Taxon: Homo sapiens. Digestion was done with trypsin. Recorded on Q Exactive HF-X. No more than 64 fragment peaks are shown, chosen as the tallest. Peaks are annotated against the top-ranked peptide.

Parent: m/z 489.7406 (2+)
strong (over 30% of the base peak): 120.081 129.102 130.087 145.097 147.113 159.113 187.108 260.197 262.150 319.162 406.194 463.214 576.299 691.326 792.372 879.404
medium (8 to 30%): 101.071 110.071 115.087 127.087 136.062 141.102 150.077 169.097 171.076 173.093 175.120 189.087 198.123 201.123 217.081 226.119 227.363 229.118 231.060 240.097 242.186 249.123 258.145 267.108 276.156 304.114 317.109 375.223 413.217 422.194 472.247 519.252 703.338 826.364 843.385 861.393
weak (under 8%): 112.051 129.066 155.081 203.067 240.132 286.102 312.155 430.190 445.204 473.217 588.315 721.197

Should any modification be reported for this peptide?
Modifications to report: none.

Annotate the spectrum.
147.113 -> y1+ | 319.162 -> y3+ | 406.194 -> y4+ | 463.214 -> y5+ | 576.299 -> y6+ | 691.326 -> y7+ | 792.372 -> y8+ | 879.404 -> y9+ | 187.108 -> b2+ | 129.102 -> y1-H2O+ | 130.087 -> y1-NH3+ | 445.204 -> y5-H2O+ | 861.393 -> y9-H2O+ | 169.097 -> b2-H2O+ | 159.113 -> a2+ | 171.076 -> int. ST-H2O | 189.087 -> int. ST | 201.123 -> int. DL-CO | 217.081 -> int. TD | 229.118 -> int. DL | 240.132 -> int. LGS-H2O | 258.145 -> int. LGS | 286.102 -> int. STD-H2O | 304.114 -> int. STD | 317.109 -> int. GSGD

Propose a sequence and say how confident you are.
VSTDLGSGDK
Est. probability: 99%
Close rivals: none in contention

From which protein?
Protein LZIC (LZIC, Q8WZA0), residues 167 to 176.